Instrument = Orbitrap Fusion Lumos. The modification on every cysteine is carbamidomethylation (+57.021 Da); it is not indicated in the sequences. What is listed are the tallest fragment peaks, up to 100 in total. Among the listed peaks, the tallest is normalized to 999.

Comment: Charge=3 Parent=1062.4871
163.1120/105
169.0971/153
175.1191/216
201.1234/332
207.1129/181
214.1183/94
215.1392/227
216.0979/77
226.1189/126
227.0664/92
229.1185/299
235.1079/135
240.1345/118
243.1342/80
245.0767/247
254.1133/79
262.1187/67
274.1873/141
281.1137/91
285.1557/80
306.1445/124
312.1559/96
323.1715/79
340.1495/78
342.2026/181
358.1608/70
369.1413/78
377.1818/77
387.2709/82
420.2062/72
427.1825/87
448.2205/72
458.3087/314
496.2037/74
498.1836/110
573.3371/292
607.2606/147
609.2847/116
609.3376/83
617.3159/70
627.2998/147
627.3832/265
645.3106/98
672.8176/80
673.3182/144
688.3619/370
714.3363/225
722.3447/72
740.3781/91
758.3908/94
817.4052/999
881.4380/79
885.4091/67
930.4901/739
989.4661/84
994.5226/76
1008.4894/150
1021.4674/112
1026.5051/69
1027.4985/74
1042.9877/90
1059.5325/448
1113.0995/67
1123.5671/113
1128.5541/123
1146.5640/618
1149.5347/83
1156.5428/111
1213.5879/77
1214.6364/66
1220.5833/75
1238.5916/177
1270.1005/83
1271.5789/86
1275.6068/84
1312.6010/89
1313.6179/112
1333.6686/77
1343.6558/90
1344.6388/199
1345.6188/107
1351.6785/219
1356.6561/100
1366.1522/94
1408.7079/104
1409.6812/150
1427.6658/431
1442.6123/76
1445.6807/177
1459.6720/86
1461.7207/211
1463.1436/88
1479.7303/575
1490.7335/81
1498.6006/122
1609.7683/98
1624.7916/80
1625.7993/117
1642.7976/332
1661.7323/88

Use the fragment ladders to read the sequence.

The neutral mass of the precursor (m/z 1062.4871, 3+) is 3184.439 Da.

y-ion series, C-terminus onward, starting at 19.018 (water plus a proton):
y1 175.1191: +156.1013 = R
y2 274.1873: +99.0682 = V
y3 387.2709: +113.0836 = L/I
y4 458.3087: +71.0378 = A
y5 573.3371: +115.0284 = D
y6 688.3619: +115.0248 = D
y7 817.4052: +129.0433 = E
y8 930.4901: +113.0849 = L/I
y9 1059.5325: +129.0424 = E
y10 1146.5640: +87.0315 = S
y11 1275.6068: +129.0428 = E
y12 1442.6123: +167.0055 = S(+79.97)
From the final y ion to the whole peptide (MH+): 1742.83 = an unassigned stretch

Stepping through the b ions from the N-terminus, beginning from a proton (1.007):
b2 245.0767: +244.0694 = a gap consistent with D + E, or M(+15.99) + P
b3 358.1608: +113.0841 = L/I
b? 645.3106: +287.1498 = a gap consistent with M + R
b? 758.3908: +113.0802 = L/I
b? 1123.5671: +365.1763 = an unassigned stretch
b? 1238.5916: +115.0245 = D
b? 1351.6785: +113.0869 = L/I
b? 1408.7079: +57.0294 = G
b? 1479.7303: +71.0224 = A
b? 1642.7976: +163.0673 = Y

Given the precursor mass, the b ion at 1642.7976 and the y ion at 1442.6123 break bonds that are 101.04 apart: T

Putting the steps together: [gap 244.0694]L[gap 287.1498]L[gap 365.1763]DLGAYTS[+79.9663]ESELEDDALVR. This is not a full sequence. Leu and Ile weigh the same, so both are written L.

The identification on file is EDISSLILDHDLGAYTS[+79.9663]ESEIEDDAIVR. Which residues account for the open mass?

The gap of 244.0694 is ED, calculated 244.070.
The gap of 287.1498 is SSL, calculated 287.148.
The gap of 365.1763 is LDH, calculated 365.170.
Calculated mass 3184.434 Da; observed 3184.439 Da.

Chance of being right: 95%
Interpreted peaks: 175.1191 [y1], 201.1234 [internal IS], 207.1129 [internal AY-28], 215.1392 [internal EI-28], 227.0664 [b2-18], 229.1185 [internal DI], 235.1079 [internal AY], 243.1342 [internal EI], 245.0767 [b2], 274.1873 [y2], 340.1495 [b3-18], 342.2026 [internal ILD], 358.1608 [b3], 387.2709 [y3], 427.1825 [b4-18], 458.3087 [y4], 573.3371 [y5], 617.3159 [a6], 627.2998 [b6-18], 645.3106 [b6], 672.8176 [y12-98^2+], 688.3619 [y6], 758.3908 [b7], 817.4052 [y7], 930.4901 [y8], 1059.5325 [y9], 1123.5671 [b10], 1128.5541 [y10-18], 1146.5640 [y10], 1220.5833 [b11-18], 1238.5916 [b11], 1275.6068 [y11], 1333.6686 [b12-18], 1344.6388 [y12-98], 1351.6785 [b12], 1408.7079 [b13], 1442.6123 [y12], 1445.6807 [y13-98], 1461.7207 [b14-18], 1479.7303 [b14], 1624.7916 [b15-18], 1625.7993 [b15-18 isotope], 1642.7976 [b15]